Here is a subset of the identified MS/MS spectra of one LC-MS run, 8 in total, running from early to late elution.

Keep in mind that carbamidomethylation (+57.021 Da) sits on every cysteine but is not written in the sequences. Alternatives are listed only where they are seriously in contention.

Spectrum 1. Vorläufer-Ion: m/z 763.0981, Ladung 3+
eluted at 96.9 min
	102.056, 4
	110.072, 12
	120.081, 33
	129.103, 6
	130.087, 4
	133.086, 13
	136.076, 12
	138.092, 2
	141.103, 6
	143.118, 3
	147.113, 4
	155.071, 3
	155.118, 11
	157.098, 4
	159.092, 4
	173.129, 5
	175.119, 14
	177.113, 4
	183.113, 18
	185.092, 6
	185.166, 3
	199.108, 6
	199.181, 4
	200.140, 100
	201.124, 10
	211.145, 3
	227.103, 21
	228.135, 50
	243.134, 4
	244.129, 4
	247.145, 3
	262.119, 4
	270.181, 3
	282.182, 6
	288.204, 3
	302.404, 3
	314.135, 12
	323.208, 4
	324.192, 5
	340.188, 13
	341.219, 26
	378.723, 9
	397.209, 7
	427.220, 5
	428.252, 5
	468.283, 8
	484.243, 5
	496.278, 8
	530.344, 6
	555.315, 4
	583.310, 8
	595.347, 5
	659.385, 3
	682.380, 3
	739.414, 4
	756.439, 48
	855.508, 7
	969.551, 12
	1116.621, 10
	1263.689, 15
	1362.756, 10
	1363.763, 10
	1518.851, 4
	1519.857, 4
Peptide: NLISPELGVVFFNVPEK[GG]LR at M+2, 99%
Ion assignments:
imm(E): 102.056
imm(F): 120.081
int(GV-CO): 129.103
int(GV): 157.098
int(IS-CO): 173.129
y1: 175.119
int(IS-H2O): 183.113
int(SP): 185.092
int(PE-CO): 199.108
a2: 200.140
int(IS): 201.124
int(PE): 227.103
b2: 228.135
int(EL): 243.134
int(VF): 247.145
int(FN): 262.119
int(LGV): 270.181
y2: 288.204
int(SPE): 314.135
b3-H2O: 323.208
b3-NH3: 324.192
int(PEL): 340.188
b3: 341.219
y5++: 378.723
int(PELG): 397.209
int(ISPE): 427.220
b4: 428.252
int(PELGV): 496.278
y3: 530.344
int(PELGVV): 595.347
y4: 659.385
y5-NH3: 739.414
y5: 756.439
y6: 855.508
y7: 969.551
y8: 1116.621
y9: 1263.689
y10: 1362.756
y10 iso1: 1363.763
y12: 1518.851
y12 iso1: 1519.857

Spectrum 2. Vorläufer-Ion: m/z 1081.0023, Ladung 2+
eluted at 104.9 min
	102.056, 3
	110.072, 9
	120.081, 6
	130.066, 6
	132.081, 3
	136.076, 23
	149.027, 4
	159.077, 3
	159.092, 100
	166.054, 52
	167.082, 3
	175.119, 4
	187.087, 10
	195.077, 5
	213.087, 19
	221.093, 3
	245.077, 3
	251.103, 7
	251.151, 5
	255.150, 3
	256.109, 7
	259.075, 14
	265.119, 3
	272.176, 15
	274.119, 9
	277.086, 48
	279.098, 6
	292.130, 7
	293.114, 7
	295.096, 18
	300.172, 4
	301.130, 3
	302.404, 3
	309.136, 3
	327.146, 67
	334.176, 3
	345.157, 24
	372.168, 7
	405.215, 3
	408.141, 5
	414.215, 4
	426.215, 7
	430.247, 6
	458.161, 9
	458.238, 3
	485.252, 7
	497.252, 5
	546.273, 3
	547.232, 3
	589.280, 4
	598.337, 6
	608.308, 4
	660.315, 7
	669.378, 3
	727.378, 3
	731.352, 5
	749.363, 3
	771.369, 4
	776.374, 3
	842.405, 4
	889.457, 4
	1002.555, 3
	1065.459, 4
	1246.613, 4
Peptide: ASWIGYAIAYHLLEDYEM[Oxidation], 85% / something else, 15%
Ion assignments:
imm(E): 102.056
imm(H): 110.072
imm(Y): 136.076
b2: 159.077
imm(W): 159.092
y1: 166.054
int(GY): 221.093
int(ED): 245.077
int(DY-CO): 251.103
int(HL): 251.151
int(SW-H2O): 256.109
int(YE-CO): 265.119
int(WI-CO): 272.176
int(SW): 274.119
y2-H2O: 277.086
int(DY): 279.098
int(GYA): 292.130
int(YE): 293.114
y2: 295.096
int(WI): 300.172
int(YH): 301.130
b3-H2O: 327.146
int(IGY): 334.176
b3: 345.157
int(AYH): 372.168
int(IGYA): 405.215
int(EDY): 408.141
int(YHL): 414.215
a4: 430.247
y3: 458.161
b4: 458.238
int(IAYH): 485.252
b5-H2O: 497.252
b11-H2O++: 608.308
b6-H2O: 660.315
b7-H2O: 731.352
b7: 749.363
y8: 1065.459

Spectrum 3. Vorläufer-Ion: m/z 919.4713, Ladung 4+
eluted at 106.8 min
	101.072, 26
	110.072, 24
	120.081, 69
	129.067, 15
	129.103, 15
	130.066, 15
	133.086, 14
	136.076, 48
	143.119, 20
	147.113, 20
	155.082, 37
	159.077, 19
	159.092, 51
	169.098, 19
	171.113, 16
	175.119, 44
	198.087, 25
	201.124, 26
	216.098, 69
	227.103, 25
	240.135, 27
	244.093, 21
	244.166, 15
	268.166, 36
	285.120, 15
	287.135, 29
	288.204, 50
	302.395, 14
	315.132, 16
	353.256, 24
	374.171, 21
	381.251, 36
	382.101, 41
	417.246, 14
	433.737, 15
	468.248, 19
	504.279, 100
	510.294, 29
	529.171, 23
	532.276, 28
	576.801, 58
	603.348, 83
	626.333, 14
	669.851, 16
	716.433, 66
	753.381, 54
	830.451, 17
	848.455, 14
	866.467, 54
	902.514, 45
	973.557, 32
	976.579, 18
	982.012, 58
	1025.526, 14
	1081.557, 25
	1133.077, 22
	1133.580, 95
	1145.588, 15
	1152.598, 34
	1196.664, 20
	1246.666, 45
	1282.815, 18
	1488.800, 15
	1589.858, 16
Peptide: GPLLEDGALSQAVSAGASSPEFTK[GG]LCAWLVSELR at M+1, 99%
Ion assignments:
imm(Q): 101.072
imm(F): 120.081
int(GA): 129.067
int(AV-CO): 143.119
b2: 155.082
int(SA): 159.077
imm(W): 159.092
int(AV): 171.113
y1: 175.119
int(SQ-H2O): 198.087
int(LS): 201.124
int(SQ): 216.098
int(PE): 227.103
int(DGA): 244.093
b3: 268.166
int(SQA): 287.135
y2: 288.204
a4: 353.256
int(PEF): 374.171
b4: 381.251
y3: 417.246
y4: 504.279
b5: 510.294
y5: 603.348
y6: 716.433
b8: 753.381
b9-H2O: 848.455
b9: 866.467
y7: 902.514
y8: 973.557
y15++: 982.012
y16++: 1025.526
b11: 1081.557
y19++: 1133.077
y9: 1133.580
b12: 1152.598
y10: 1246.666
y11: 1488.800
y12: 1589.858

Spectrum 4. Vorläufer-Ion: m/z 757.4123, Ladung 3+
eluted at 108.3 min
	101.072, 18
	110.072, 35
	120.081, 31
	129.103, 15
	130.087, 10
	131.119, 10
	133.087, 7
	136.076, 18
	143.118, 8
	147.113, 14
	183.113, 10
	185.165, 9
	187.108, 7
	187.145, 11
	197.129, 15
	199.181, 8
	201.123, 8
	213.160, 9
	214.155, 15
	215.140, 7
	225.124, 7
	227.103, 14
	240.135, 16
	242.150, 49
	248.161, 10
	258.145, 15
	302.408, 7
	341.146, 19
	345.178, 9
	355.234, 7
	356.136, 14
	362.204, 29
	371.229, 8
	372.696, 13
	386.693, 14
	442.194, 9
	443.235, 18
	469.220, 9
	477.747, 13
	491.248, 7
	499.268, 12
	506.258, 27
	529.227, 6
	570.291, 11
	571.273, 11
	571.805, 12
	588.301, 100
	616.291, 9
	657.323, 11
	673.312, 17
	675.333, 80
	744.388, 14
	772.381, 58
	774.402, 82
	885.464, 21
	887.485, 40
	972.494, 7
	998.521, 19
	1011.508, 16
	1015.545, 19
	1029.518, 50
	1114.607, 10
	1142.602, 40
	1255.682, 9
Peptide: HW[Dioxidation]LFGVLSGLIQIVSPENTK, 90%
Ion assignments:
imm(Q): 101.072
imm(H): 110.072
imm(F): 120.081
y1-H2O: 129.103
y1-NH3: 130.087
y1: 147.113
int(LS-H2O): 183.113
int(VL-CO): 185.165
int(VS): 187.108
int(LS): 201.123
int(VL): 213.160
int(IQ-CO): 214.155
int(PE): 227.103
int(LSG-H2O): 240.135
int(IQ): 242.150
y2: 248.161
int(LSG): 258.145
int(PEN): 341.146
y3-NH3: 345.178
int(LIQ): 355.234
b2: 356.136
y3: 362.204
int(LSGL): 371.229
b6++: 386.693
int(PENT): 442.194
b7++: 443.235
b3: 469.220
b8-H2O++: 477.747
y4: 491.248
y9-H2O++: 499.268
b9-H2O++: 506.258
y5-H2O: 570.291
y5-NH3: 571.273
b10++: 571.805
y5: 588.301
b4: 616.291
y6-H2O: 657.323
b5: 673.312
y6: 675.333
a6: 744.388
b6: 772.381
y7: 774.402
b7: 885.464
y8: 887.485
b8: 972.494
y9-NH3: 998.521
b9-H2O: 1011.508
y9: 1015.545
b9: 1029.518
a10: 1114.607
b10: 1142.602
b11: 1255.682

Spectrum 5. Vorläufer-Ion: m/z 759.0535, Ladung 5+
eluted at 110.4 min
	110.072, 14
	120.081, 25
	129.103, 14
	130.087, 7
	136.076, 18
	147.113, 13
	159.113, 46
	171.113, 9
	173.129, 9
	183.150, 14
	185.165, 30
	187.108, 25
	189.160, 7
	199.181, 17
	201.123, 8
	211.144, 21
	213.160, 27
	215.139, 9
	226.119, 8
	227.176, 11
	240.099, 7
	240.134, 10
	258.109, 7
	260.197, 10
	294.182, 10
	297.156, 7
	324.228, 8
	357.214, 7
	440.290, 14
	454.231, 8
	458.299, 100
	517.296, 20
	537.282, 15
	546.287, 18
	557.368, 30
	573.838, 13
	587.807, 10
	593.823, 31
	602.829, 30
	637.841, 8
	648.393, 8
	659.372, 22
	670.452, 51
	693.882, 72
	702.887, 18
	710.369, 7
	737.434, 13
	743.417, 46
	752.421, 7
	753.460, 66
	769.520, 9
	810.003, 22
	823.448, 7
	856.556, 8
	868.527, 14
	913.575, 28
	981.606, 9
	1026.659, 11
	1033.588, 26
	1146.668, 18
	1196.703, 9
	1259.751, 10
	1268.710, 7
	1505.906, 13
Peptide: IVFAGHEHLSLISVPLLIYHPAQILLGSVLVPTIK at M+3, 99%
Ion assignments:
imm(H): 110.072
imm(F): 120.081
y1-H2O: 129.103
y1-NH3: 130.087
imm(Y): 136.076
y1: 147.113
int(SV-CO): 159.113
int(LG): 171.113
int(LS-CO): 173.129
int(PL-CO): 183.150
a2: 185.165
int(SV): 187.108
int(LI-CO): 199.181
int(LS): 201.123
int(PL): 211.144
b2: 213.160
int(TI): 215.139
int(LI): 227.176
y2: 260.197
int(PAQ): 297.156
int(PLL): 324.228
int(LGSV): 357.214
y4-H2O: 440.290
y4: 458.299
b10-H2O++: 537.282
b10++: 546.287
y5: 557.368
b11-H2O++: 593.823
b11++: 602.829
b12++: 659.372
y6: 670.452
b13-H2O++: 693.882
b13++: 702.887
int(PLLIYH): 737.434
b14-H2O++: 743.417
b14++: 752.421
y7: 769.520
y8: 856.556
y9: 913.575
y10: 1026.659
b23++: 1268.710

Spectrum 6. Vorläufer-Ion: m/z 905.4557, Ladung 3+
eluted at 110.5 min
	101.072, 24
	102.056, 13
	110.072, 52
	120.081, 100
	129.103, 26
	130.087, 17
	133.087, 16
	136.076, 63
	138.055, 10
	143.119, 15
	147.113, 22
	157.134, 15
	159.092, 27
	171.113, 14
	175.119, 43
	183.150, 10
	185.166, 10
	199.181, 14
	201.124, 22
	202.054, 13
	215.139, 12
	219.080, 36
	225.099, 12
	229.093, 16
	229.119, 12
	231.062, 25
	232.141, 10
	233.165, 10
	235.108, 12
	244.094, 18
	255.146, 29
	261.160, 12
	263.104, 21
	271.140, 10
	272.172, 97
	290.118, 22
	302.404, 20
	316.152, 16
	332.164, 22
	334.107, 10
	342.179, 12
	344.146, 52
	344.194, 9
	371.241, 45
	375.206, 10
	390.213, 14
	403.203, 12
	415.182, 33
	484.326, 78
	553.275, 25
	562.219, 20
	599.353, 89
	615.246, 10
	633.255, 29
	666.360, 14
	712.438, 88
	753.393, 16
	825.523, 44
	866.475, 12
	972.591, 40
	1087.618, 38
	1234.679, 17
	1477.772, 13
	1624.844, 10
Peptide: N[Deamidated]DIAM[Oxidation]AITK[GG]FDQFDFLIDIVPR at M+1, 90%
Ion assignments:
imm(Q): 101.072
imm(F): 120.081
y1: 175.119
int(DI-CO): 201.124
int(IT): 215.139
int(AM[Oxidation]): 219.080
int(DI): 229.119
b2: 231.062
int(FL-CO): 233.165
int(FD-CO): 235.108
int(DQ): 244.094
y2-NH3: 255.146
int(FL): 261.160
int(FD): 263.104
y2: 272.172
int(AM[Oxidation]A): 290.118
a3: 316.152
int(IAM[Oxidation]): 332.164
b3: 344.146
int(TK[GG]): 344.194
y3: 371.241
int(K[GG]F): 390.213
int(IAM[Oxidation]A): 403.203
b4: 415.182
y4: 484.326
b5: 562.219
y5: 599.353
b6-H2O: 615.246
b6: 633.255
y6: 712.438
y7: 825.523
y8: 972.591
y9: 1087.618
y10: 1234.679
y12: 1477.772
y13: 1624.844

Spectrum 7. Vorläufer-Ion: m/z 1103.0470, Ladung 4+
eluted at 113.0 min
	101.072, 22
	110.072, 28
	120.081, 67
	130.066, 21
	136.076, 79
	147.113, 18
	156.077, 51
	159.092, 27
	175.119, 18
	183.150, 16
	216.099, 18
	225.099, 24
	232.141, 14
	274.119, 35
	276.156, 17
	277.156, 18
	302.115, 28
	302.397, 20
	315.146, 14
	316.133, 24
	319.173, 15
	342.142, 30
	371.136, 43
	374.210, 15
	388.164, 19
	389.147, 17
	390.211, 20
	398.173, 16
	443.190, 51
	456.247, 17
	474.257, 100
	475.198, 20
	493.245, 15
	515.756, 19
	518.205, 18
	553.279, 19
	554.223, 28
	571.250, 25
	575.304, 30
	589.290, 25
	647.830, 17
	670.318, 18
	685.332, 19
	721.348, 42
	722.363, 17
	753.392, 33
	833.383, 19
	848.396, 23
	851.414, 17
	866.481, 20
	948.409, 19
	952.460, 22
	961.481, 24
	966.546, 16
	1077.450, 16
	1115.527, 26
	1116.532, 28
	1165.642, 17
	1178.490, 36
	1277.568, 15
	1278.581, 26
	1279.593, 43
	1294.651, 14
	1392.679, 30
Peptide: SHYSPIYLSFVM[Oxidation]LLAALSWQYLTTLSQVTEDYVQTGEH at M+2, 85% / something else, 15%
Ion assignments:
imm(Q): 101.072
imm(H): 110.072
imm(F): 120.081
imm(Y): 136.076
y1: 156.077
imm(W): 159.092
int(SQ): 216.099
b2: 225.099
int(SW): 274.119
int(IY): 277.156
int(WQ): 315.146
y3: 342.142
int(PIY): 374.210
b3: 388.164
y4: 443.190
b4: 475.198
b9-H2O++: 515.756
y5-NH3: 554.223
y5: 571.250
b10-H2O++: 589.290
b11++: 647.830
y6: 670.318
b6: 685.332
b12++: 721.348
y7: 833.383
b7: 848.396
y8: 948.409
y17-NH3++: 952.460
b8: 961.481
y9: 1077.450
y10: 1178.490
y11: 1277.568
y11 iso1: 1278.581
y11 iso2: 1279.593
b11: 1294.651

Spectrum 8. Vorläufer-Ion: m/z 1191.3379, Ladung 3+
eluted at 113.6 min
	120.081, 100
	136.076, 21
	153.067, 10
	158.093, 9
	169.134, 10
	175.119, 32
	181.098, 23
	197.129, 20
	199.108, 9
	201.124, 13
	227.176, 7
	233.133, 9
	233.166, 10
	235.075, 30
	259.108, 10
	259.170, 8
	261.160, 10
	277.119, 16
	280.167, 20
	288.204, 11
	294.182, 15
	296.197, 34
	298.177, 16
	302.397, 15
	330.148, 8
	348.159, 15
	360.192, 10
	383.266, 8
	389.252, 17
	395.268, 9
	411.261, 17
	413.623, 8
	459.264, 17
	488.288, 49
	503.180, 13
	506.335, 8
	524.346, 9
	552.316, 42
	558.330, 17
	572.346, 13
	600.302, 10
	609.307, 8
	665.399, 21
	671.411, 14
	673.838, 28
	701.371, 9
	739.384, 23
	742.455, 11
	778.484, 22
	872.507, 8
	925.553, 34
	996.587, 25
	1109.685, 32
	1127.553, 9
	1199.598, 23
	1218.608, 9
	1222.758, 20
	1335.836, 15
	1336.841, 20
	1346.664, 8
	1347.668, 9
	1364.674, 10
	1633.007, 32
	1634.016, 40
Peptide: VPVVYIAESDGSFLLSM[Oxidation]LPTVLIIAFLLYTIR at M+2, 99%
Ion assignments:
imm(F): 120.081
imm(Y): 136.076
y1-NH3: 158.093
a2: 169.134
y1: 175.119
int(PT-H2O): 181.098
b2: 197.129
int(PT): 199.108
int(LS): 201.124
int(LL): 227.176
int(FL-CO): 233.166
int(SM[Oxidation]): 235.075
int(FL): 261.160
int(PTV-H2O): 280.167
y2: 288.204
b3: 296.197
int(PTV): 298.177
int(LSM[Oxidation]-H2O): 330.148
int(LSM[Oxidation]): 348.159
y3: 389.252
b4: 395.268
int(LPTV): 411.261
int(PVVY): 459.264
int(PTVLI): 524.346
y4: 552.316
b5: 558.330
int(PVVYI): 572.346
y5: 665.399
b6: 671.411
b7: 742.455
y6: 778.484
y7: 925.553
y8: 996.587
y9: 1109.685
b12-H2O: 1199.598
y10: 1222.758
y11: 1335.836
y11 iso1: 1336.841
b13-H2O: 1346.664
b13-H2O iso1: 1347.668
b13: 1364.674
y14: 1633.007
y14 iso1: 1634.016

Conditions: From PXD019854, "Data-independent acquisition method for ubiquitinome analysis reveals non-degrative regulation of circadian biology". The analysed material came from Homo sapiens. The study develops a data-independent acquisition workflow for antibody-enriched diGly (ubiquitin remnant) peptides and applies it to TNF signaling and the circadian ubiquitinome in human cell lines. Digestion enzyme: trypsin. Instrument: Q Exactive (fragmentation by HCD).